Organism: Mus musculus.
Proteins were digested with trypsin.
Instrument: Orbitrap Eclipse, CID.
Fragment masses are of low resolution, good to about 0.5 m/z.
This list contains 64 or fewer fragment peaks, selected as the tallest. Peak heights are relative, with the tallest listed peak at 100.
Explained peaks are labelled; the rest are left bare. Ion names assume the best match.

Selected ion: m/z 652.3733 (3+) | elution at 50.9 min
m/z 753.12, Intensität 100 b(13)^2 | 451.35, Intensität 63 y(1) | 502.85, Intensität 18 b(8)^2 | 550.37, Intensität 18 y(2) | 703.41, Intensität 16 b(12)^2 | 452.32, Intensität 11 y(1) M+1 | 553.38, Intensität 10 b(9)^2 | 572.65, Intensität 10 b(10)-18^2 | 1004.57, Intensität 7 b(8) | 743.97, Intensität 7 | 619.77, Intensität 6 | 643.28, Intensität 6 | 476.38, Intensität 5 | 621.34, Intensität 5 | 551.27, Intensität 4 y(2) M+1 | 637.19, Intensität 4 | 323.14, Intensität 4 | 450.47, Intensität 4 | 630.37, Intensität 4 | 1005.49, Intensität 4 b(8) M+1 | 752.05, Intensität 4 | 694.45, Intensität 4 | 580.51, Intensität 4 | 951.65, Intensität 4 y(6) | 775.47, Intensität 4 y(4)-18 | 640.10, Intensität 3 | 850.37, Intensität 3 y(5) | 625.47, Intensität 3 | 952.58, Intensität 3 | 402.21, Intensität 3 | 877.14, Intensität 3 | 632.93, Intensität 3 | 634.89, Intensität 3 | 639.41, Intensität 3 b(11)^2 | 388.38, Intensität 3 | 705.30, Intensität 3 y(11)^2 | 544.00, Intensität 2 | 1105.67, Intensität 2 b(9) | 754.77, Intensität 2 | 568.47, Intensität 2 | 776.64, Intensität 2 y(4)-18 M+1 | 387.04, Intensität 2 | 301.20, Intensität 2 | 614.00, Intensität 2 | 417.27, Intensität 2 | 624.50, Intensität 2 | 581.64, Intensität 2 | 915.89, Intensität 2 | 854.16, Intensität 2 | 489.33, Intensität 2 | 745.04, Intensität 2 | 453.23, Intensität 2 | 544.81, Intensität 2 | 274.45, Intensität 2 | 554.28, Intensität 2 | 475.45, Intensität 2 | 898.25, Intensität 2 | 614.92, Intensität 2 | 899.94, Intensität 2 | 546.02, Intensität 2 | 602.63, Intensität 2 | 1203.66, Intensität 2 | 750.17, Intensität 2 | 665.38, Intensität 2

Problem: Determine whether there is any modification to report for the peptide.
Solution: Yes. Modification entry: a TMTpro tag on the N-terminus and a TMTpro tag on K14.

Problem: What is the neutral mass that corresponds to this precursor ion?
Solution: It comes to 1954.098 Da, via (m/z − 1.00728) × 3.

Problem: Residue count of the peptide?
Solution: 14 residues in total.

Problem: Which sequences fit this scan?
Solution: (+304.21)-GIAGSTNVTGDQVK(+304.21)
Assignment confidence: 0.99

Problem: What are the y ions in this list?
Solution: y1, y2, y5, y6 and y11.